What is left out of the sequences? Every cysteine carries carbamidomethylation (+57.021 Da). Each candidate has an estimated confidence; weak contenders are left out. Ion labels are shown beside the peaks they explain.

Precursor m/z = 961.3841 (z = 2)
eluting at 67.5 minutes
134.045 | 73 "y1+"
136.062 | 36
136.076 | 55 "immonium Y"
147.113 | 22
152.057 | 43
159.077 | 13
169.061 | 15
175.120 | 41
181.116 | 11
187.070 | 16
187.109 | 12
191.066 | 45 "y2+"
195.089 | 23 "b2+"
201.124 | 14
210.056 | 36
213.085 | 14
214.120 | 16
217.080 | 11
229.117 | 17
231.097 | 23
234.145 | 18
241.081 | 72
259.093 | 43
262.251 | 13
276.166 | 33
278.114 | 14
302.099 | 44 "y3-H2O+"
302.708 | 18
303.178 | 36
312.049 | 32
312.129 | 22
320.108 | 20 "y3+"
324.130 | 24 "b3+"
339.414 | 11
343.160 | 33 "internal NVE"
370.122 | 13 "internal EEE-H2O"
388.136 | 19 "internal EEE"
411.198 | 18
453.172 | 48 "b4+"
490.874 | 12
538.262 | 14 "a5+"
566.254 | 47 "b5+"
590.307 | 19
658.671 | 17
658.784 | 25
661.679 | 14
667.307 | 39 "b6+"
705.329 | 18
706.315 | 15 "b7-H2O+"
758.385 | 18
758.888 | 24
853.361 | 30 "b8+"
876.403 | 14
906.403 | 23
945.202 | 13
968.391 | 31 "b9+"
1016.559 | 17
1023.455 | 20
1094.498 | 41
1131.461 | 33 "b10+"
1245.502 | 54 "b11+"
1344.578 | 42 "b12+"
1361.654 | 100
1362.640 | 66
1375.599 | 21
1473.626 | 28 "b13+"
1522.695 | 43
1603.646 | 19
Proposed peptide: GHEELTGEDYNVEEEGD
Estimated confidence: firm, 99%
Also possible: nothing close
Formula: C78H112N20O37
Monoisotopic mass: 1920.7497 Da
Error: +2.0 ppm
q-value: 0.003
Species: Caenorhabditis elegans
Observed mass: 1920.754 Da
Specificity: one end was not made by the enzyme
Residues the ladder does not order: G1-H2, G7-E8

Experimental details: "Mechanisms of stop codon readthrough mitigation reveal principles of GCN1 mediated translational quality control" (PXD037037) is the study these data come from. The study covers Caenorhabditis elegans and Homo sapiens. The digestion used trypsin. Which instrument and fragmentation? Q Exactive HF and HCD.